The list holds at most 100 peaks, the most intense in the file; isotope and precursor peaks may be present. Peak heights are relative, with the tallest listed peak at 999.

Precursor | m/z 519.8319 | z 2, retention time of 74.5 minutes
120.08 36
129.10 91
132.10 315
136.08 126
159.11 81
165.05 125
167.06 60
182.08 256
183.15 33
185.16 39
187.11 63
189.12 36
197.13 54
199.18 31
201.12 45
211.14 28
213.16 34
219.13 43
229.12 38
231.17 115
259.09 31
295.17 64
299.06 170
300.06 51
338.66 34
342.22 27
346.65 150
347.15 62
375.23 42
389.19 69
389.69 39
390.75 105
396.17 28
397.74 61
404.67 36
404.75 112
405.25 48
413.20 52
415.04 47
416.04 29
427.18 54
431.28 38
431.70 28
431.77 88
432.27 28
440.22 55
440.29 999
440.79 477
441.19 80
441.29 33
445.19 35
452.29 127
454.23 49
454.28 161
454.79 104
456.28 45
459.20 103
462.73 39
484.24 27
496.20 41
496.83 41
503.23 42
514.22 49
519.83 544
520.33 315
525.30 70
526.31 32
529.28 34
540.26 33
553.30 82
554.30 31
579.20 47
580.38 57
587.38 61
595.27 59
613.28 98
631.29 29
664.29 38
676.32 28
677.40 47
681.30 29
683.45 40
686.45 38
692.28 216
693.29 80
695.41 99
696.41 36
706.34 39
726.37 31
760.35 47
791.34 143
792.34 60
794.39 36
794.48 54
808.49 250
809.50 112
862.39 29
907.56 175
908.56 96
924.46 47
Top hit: [Gln->pyro-Glu]-QLKVKDLVL - 99%
Modifications: cyclisation to pyroglutamate on the N-terminus
Calculated mass: 1037.6485 Da
Mass error: +0.7 ppm
Explained intensity: 33%
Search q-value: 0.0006
Protein: Spliceosome associated factor 3, U4/U6 recycling protein (SART3, Q15020)
Residues: 357-365
Residues the ladder does not order: Q1-K3
Identified fragments:
- 519.83: precursor^2+
- 132.10: y1
- 520.33: precursor^2+ isotope
- 808.49: b7
- 907.56: b8
- 454.28: b8^2+
- 452.29: b4
- 231.17: y2
- 404.75: b7^2+
- 809.50: b7 isotope
- 454.79: b8^2+ isotope
- 695.41: b6
- 908.56: b8 isotope
- 587.38: y5
- 580.38: b5
- 197.13: a2
- 405.25: b7^2+ isotope
- 677.40: b6-H2O
- 456.28: VKDL internal
- 686.45: y6
- 696.41: b6 isotope
- 213.16: y2-H2O

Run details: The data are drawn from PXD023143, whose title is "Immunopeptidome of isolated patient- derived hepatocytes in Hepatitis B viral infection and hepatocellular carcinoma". This one is from Homo sapiens. Sample details: extract: HLA-I bound peptides (immunoprecipitation). Which protease was used? None; the peptides were measured undigested. These are HCD spectra acquired on Orbitrap Fusion Lumos.